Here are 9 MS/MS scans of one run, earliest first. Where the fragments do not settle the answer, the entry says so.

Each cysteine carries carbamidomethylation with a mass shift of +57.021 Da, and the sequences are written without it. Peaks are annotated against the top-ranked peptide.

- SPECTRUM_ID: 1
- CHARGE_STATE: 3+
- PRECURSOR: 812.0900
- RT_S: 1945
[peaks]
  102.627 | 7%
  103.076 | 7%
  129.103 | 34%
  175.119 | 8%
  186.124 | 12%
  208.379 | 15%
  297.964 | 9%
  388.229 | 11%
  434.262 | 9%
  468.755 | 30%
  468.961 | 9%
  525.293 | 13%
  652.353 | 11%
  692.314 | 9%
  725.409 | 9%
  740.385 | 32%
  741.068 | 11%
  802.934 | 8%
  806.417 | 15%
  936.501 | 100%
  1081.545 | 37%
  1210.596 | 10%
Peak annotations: 936.50 -> y9, 740.39 -> b13-H2O^2, 468.76 -> y9^2, 525.29 -> y5, 186.12 -> int. GK, 388.23 -> y4, 692.31 -> b6, 725.41 -> y7, 175.12 -> y1, 802.93 -> y15^2
Ranked matches:
* VDGKEYHLAINKEPNSLHGGVR picked at isotope +1 0.65
* VDGKEYHLAIN(+0.98)KEPNSLHGGVR 0.25

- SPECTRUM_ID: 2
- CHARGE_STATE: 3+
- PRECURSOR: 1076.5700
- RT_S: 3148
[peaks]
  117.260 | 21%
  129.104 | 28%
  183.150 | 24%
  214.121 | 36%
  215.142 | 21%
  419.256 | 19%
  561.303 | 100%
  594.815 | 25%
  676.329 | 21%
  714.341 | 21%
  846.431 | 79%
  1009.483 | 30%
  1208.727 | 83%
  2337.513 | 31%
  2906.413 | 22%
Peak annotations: 561.30 -> b5, 129.10 -> y1-H2O, 676.33 -> b6
Ranked matches:
* VEKFGDLILKATEPQMVLFNLYDDWLK picked at isotope +2 0.50
* VEKFGDLILKATEPQMVLFN(+0.98)LYDDWLK picked at isotope +1 0.10

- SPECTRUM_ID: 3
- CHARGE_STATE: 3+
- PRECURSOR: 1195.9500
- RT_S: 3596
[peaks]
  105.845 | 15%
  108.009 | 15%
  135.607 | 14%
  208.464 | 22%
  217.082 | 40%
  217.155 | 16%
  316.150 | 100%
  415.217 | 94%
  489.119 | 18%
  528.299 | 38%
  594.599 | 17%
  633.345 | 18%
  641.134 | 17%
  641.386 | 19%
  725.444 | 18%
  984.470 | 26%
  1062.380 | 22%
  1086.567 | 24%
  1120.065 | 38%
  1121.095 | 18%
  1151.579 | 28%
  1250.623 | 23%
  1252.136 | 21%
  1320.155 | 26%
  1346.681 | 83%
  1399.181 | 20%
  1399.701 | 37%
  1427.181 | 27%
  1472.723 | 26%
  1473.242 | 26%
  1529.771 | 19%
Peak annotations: 316.15 -> b3, 415.22 -> b4, 1346.68 -> y12, 217.08 -> b2, 1120.07 -> b21^2, 528.30 -> b5, 1151.58 -> y21^2, 1427.18 -> b26^2, 1320.16 -> y24^2, 1472.72 -> y27^2, 1086.57 -> y10, 1399.18 -> y26^2, 641.39 -> b6, 633.35 -> y6
Ranked matches:
* SEVVILFSAHSLPMSVVNRGDPYPQEVSATVQK picked at isotope +1 0.80

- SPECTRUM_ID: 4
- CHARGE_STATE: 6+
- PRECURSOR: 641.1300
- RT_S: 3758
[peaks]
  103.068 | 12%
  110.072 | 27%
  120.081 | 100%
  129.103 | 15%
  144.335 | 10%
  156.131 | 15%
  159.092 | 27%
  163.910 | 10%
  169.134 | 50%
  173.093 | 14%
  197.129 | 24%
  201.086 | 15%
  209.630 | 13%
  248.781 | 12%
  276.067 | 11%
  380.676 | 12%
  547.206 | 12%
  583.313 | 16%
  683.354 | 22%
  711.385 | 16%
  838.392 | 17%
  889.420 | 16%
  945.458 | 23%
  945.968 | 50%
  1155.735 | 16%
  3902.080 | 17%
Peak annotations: 120.08 -> imm F, 945.97 -> y15^2 13C, 110.07 -> imm H, 159.09 -> imm W, 197.13 -> int. PV, 945.46 -> y15^2, 683.35 -> y5, 838.39 -> y13^2, 201.09 -> b2, 173.09 -> a2
Ranked matches:
* AEWCQIFDGTDACVTPVLTFEEVVHHDHNKER picked at isotope +2 0.50
* AEWCQ(+0.98)IFDGTDACVTPVLTFEEVVHHDHNKER picked at isotope +1 0.10

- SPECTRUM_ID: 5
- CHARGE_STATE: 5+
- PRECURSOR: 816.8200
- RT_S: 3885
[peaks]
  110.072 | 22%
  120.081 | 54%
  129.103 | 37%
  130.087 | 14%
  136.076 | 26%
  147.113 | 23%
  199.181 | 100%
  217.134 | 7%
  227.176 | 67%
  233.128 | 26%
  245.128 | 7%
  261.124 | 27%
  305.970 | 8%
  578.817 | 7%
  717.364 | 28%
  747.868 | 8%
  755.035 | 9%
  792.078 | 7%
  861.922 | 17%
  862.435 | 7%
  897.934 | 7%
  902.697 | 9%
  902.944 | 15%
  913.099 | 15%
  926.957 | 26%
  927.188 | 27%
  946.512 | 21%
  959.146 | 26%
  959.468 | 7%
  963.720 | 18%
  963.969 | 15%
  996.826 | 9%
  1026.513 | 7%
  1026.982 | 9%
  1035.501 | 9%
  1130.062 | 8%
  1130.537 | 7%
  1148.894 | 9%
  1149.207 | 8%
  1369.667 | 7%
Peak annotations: 199.18 -> a2, 227.18 -> b2, 120.08 -> imm F, 129.10 -> y1-H2O, 717.36 -> y7, 261.12 -> int. PY, 233.13 -> int. PY-CO, 136.08 -> imm Y, 147.11 -> y1, 110.07 -> imm H, 946.51 -> y9, 913.10 -> y25^3, 130.09 -> y1-NH3, 1130.06 -> y21^2, 217.13 -> int. FP-CO, 245.13 -> int. FP, 578.82 -> y11-NH3^2
Ranked matches:
* LIFPYVELDLHSYDLGIENRDATNDQVTKDAAEAIK picked at isotope +3 0.50

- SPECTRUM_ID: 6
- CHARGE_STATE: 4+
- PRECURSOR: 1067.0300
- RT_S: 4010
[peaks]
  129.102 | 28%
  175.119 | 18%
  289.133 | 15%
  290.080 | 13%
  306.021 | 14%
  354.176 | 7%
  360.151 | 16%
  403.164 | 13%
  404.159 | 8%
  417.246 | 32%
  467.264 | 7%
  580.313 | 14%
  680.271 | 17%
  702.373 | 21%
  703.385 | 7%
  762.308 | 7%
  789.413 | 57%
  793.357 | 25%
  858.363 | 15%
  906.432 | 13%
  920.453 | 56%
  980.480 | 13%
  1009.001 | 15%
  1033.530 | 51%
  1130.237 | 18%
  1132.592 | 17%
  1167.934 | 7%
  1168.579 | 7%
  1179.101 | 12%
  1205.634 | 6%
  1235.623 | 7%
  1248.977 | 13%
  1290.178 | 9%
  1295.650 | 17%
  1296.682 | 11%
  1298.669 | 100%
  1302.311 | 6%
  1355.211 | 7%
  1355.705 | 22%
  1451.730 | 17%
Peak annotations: 1298.67 -> y24^2, 789.41 -> y7, 920.45 -> y8, 1033.53 -> y9, 417.25 -> y3, 1355.71 -> y25^2 13C, 702.37 -> y6, 175.12 -> y1, 1130.24 -> y30^3, 1132.59 -> y10, 1451.73 -> y13, 1295.65 -> y11, 360.15 -> b4, 289.13 -> int. CK, 1009.00 -> y18^2, 858.36 -> b8-NH3, 290.08 -> int. CE, 403.16 -> int. CEL, 1179.10 -> y21^2, 1290.18 -> y24-NH3^2, 404.16 -> int. DCK, 1167.93 -> y31^3, 762.31 -> b7, 354.18 -> int. PAAN, 1355.21 -> y25^2, 1205.63 -> y32^3
Ranked matches:
* GSNTCELIFEDCKIPAANILGHENKGVYVLMSGLDLER picked at isotope +2 0.90
Explained intensity: 76%

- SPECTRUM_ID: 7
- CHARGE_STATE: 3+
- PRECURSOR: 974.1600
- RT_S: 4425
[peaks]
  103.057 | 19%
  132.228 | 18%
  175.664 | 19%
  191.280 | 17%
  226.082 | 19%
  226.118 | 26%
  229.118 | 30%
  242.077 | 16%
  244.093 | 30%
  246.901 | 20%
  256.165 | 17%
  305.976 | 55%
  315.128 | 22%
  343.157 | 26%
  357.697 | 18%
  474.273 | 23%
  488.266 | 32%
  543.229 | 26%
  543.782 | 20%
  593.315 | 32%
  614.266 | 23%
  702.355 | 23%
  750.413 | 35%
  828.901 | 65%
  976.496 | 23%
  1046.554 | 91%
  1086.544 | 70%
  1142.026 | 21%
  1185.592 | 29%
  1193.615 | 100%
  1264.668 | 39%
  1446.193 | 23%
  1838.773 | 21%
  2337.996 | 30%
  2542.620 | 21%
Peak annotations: no assignments
Ranked matches: unknown

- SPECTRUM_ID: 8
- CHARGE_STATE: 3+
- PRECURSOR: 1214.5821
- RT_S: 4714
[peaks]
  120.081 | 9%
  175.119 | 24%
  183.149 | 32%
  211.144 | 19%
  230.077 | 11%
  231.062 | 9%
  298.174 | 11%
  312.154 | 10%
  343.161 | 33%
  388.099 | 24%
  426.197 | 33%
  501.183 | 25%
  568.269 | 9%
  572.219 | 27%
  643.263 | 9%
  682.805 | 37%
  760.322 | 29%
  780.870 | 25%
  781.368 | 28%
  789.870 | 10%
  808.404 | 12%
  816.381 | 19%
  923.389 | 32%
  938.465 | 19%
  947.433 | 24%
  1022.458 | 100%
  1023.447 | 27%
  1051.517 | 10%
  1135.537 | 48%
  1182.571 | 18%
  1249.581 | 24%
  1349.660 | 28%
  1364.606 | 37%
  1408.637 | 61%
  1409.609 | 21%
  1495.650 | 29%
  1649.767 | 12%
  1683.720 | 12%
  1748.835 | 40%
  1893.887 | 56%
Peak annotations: 1022.46 -> b8, 1408.64 -> y11, 1893.89 -> y16, 1135.54 -> b9, 1748.84 -> b15, 682.81 -> b11^2, 1364.61 -> b11, 343.16 -> int. IND, 923.39 -> b7, 183.15 -> int. PI-CO, 1495.65 -> y12, 760.32 -> b6, 781.37 -> b13-NH3^2, 780.87 -> b13-H2O^2, 947.43 -> y16^2, 175.12 -> y1, 1249.58 -> b10, 816.38 -> b14-H2O^2, 938.47 -> y7, 211.14 -> int. PI, 1683.72 -> y14, 1649.77 -> b14, 230.08 -> int. ND, 298.17 -> int. PIS, 789.87 -> b13^2, 120.08 -> imm F, 568.27 -> b9^2
Ranked matches:
* (+26.02)-EGREFDYVINDLTAVPISTSPEEDSTWEFLR 0.30

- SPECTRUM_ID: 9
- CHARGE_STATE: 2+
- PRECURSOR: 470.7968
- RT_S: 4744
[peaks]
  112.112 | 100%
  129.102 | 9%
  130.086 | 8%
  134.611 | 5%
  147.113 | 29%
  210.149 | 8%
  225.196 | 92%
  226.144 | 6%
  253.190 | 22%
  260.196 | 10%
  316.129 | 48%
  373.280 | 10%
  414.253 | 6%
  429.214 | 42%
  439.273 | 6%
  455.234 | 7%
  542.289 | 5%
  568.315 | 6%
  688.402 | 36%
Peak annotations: 112.11 -> a1, 225.20 -> a2, 316.13 -> int. WE, 429.21 -> int. IWE, 688.40 -> y5, 147.11 -> y1, 253.19 -> b2, 260.20 -> y2, 373.28 -> y3, 129.10 -> y1-H2O, 130.09 -> y1-NH3, 568.32 -> b4, 439.27 -> b3
Ranked matches:
* (+26.02)-IIWELIK 0.85
Explained intensity: 92%

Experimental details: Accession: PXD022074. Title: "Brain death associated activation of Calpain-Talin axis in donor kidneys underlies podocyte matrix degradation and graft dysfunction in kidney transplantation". Taxon: Homo sapiens. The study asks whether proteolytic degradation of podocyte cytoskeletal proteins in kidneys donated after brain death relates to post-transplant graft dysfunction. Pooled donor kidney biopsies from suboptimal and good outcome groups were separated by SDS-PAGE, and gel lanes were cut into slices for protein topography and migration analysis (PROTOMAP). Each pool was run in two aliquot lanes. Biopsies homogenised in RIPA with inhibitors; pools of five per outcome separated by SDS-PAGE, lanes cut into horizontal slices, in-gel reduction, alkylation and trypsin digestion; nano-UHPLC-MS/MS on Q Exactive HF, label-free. Experimental condition: run type: fraction series; material: kidney cortex biopsy, pooled; fraction: gel slice 15. The enzyme used for digestion was trypsin. The peptides were measured on Q Exactive HF.